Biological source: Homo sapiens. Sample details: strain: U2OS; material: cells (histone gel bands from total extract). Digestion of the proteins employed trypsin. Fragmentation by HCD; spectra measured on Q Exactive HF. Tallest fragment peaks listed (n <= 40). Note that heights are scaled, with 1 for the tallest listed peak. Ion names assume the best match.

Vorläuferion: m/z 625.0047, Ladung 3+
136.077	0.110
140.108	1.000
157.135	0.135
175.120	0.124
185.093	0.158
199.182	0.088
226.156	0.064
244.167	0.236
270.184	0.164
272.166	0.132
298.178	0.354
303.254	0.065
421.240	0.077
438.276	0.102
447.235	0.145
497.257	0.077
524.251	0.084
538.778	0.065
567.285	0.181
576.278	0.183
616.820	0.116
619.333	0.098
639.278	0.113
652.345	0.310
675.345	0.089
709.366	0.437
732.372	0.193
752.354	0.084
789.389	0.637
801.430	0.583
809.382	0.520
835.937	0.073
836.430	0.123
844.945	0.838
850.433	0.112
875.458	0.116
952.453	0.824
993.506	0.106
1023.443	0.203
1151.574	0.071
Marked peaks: 844.945 -> y14(2+), 801.430 -> b13(2+), 709.366 -> y12(2+), 652.345 -> y11(2+), 244.167 -> a2, 567.285 -> y9(2+), 157.135 -> a1, 272.166 -> b2, 175.120 -> y1, 836.430 -> y14-NH3(2+), 136.077 -> Imm-Y, 438.276 -> b3-H2O, 619.333 -> p-NH3(3+), 421.240 -> y7(2+), 835.937 -> y14-H2O(2+)
Candidate: K(prop)SK(prop)NGLYEIENGRPR [highly likely, 85%]
Formula: C81H133N25O26
Calculated monoisotopic mass: 1871.9854 Da
Precursor mass error: +3.7 ppm
Bonds covered: 8 of 14
Residues the ladder does not order: G5-L6, Y7-E8, I9-R13